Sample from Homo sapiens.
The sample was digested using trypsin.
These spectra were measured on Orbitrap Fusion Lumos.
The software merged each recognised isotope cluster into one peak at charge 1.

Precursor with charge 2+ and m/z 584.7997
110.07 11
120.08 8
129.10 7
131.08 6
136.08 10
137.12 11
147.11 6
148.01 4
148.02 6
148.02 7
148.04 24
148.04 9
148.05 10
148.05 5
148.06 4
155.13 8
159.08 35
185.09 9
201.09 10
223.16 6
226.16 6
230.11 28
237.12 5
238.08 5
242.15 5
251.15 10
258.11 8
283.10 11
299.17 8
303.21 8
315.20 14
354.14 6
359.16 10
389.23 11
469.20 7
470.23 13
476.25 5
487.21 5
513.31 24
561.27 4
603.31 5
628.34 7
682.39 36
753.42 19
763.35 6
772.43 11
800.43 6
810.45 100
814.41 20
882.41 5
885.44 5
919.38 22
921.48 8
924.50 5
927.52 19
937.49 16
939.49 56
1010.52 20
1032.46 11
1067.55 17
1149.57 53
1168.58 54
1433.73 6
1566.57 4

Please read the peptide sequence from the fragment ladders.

Charge 2+ and m/z 584.7997 put the neutral mass of the precursor at 1167.585 Da.

The y ladder begins at 19.018 (water plus a proton) and is read from the C-terminus:
y1 155.13: +136.11 = K(+8.01)
y2 226.16: +71.03 = A
y4 470.23: +244.07 = possibly D + E, or M(+15.99) + P (order not shown)
y6 682.39: +212.16 = possibly L/I + V (order not shown)
y7 753.42: +71.03 = A
y8 810.45: +57.03 = G
y9 939.49: +129.04 = E
y10 1010.52: +71.03 = A
y11 1067.55: +57.03 = G
From the end of the y ladder to the whole peptide (MH+): 101.04 = T

The b ions, taken from the N-terminus, build up from a proton (1.007):
b2 159.08: +158.07 = possibly A + S, or G + T (order not shown)
b3 230.11: +71.03 = A
b4 359.16: +129.05 = E
b 487.21: +128.05 = possibly Q, or A + G (order not shown)

Sequence with mass gaps: TGAEGA<gap 212.16><gap 244.07>AK[Label:13C(6)15N(2)].

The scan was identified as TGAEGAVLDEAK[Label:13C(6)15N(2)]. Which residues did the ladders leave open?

Gap 212.16 -> VL (212.152)
Gap 244.07 -> DE (244.070)
Its calculated mass is 1167.586 Da, and the precursor gives 1167.585.

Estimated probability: 99%
Peaks accounted for: 155.13 = y1, 226.16 = y2, 470.23 = y4, 682.39 = y6, 753.42 = y7, 810.45 = y8, 939.49 = y9, 1010.52 = y10, 1067.55 = y11, 159.08 = b2, 230.11 = b3, 359.16 = b4, 487.21 = b6, 137.12 = y1-H2O, 921.48 = y9-H2O, 469.20 = b6-H2O, 131.08 = a2, 201.09 = AE internal, 258.11 = GAE internal